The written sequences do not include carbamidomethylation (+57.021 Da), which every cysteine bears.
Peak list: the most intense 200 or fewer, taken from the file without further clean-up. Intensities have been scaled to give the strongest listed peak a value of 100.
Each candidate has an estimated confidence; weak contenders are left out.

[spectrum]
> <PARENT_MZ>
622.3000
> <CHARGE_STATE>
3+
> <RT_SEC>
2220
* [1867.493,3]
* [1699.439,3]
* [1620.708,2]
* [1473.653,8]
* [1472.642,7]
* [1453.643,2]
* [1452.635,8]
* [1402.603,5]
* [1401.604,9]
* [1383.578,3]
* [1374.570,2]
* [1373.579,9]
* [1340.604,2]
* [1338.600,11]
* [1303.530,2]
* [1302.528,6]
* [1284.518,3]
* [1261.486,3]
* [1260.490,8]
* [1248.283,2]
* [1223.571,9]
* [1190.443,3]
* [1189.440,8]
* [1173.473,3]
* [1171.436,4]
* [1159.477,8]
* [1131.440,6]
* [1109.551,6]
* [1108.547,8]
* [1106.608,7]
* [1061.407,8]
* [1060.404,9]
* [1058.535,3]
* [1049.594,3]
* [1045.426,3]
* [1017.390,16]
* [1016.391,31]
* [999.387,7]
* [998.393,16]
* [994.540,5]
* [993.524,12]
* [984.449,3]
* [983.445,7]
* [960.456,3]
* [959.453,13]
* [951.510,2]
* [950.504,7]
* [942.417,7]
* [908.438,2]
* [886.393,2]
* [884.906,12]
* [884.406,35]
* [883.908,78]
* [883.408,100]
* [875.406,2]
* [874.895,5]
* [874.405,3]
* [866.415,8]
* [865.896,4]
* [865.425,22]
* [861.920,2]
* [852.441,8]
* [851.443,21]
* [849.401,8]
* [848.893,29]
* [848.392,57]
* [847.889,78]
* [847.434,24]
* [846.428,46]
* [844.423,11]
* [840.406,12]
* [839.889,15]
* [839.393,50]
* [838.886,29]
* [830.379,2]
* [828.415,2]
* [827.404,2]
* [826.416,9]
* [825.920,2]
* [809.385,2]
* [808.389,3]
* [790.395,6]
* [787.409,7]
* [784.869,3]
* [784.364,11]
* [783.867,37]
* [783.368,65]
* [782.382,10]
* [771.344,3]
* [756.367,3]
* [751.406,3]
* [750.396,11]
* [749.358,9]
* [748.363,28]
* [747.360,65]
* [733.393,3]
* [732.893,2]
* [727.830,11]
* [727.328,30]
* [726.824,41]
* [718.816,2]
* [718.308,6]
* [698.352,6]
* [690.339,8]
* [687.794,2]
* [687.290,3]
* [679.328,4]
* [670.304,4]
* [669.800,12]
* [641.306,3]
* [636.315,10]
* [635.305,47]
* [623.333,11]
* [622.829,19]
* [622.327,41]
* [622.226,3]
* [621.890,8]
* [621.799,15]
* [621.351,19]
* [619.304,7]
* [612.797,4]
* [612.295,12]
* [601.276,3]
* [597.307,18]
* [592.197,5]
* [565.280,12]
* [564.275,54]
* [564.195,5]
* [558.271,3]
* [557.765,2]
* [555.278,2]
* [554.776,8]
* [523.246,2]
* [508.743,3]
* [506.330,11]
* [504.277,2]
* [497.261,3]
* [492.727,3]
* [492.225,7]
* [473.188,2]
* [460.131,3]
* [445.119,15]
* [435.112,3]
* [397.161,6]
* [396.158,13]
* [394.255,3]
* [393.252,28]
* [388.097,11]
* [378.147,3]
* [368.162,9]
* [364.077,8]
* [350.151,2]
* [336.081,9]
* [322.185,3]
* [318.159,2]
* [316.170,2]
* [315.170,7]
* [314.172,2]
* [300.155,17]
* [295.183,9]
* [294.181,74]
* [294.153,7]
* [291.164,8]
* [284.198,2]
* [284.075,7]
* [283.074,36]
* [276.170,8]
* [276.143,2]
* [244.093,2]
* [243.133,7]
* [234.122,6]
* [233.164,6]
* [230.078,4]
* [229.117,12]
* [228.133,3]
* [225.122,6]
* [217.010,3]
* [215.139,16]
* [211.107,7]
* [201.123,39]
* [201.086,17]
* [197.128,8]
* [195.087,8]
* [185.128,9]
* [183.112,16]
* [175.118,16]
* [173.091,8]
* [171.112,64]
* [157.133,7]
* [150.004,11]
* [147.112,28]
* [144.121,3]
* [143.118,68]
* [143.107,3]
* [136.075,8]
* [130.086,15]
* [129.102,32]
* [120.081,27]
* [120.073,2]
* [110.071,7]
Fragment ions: y1+ +K (147.112); y2+ +F (294.181); y3+ +V (393.252); y3++ (197.128); y4+ +I (506.330); y6+ +DE (750.396); y7+ +D (865.425); y8+ +K (993.524); y8++ (497.261); y9+ +D (1108.547); y9++ (554.776); y10+ +D (1223.571); y10++ (612.295); y11+ +D (1338.600); y11++ (669.800); y12+ +N (1452.635); y12++ (726.824); y13++ +L (783.368); y14++ +E (847.889); y15++ +A (883.408); b2+ +VA (171.112); b3+ +E (300.155); b13+ (1472.642); y1-H2O+ (129.102); y1-NH3+ (130.086); y2-H2O+ (276.170); y12-NH3++ (718.308); y14-H2O++ (838.886); y15-H2O++ (874.405); y15-NH3++ (874.895); b9-NH3++ (492.225); a2+ (143.118); internal AE-CO (173.091); internal AE (201.086); internal EL-CO (215.139); internal EL-H2O (225.122); internal LN (228.133); internal ND (230.078); internal EL (243.133); internal AEL (314.172); internal NDDD (460.131); internal DDEI (473.188); imm F (120.081); a2+ M+1 (144.121); y2+ M+1 (295.183); y3+ M+1 (394.255); b9-NH3++ M+1 (492.727); y9++ M+1 (555.278); y10++ M+1 (612.797); y11++ M+1 (670.304); y12-NH3++ M+1 (718.816); y12++ M+1 (727.328); y12++ M+2 (727.830); y6+ M+1 (751.406); y13++ M+1 (783.867); y13++ M+2 (784.364); y13++ M+3 (784.869); y14-H2O++ M+1 (839.393); y14-H2O++ M+2 (839.889); y14++ M+1 (848.392); y14++ M+2 (848.893); y14++ M+3 (849.401); y15++ M+1 (883.908); y15++ M+2 (884.406); y15++ M+3 (884.906); y9+ M+1 (1109.551); y12+ M+1 (1453.643); b13+ M+1 (1473.653)
Top hit: VAELNDDDKDDEIVFK [0.99]
Modified residues: none
Chemical formula: C80H125N19O32
Monoisotopic mass: 1863.8738 Da
Explained intensity: 53%
Bond coverage: 14 of 15
Protein match: MKI67 FHA domain-interacting nucleolar phosphoprotein (NIFK, Q9BYG3)
Position in protein: 249-264
Species: Homo sapiens

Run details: Sample organism: Homo sapiens. Fragmentation | HCD.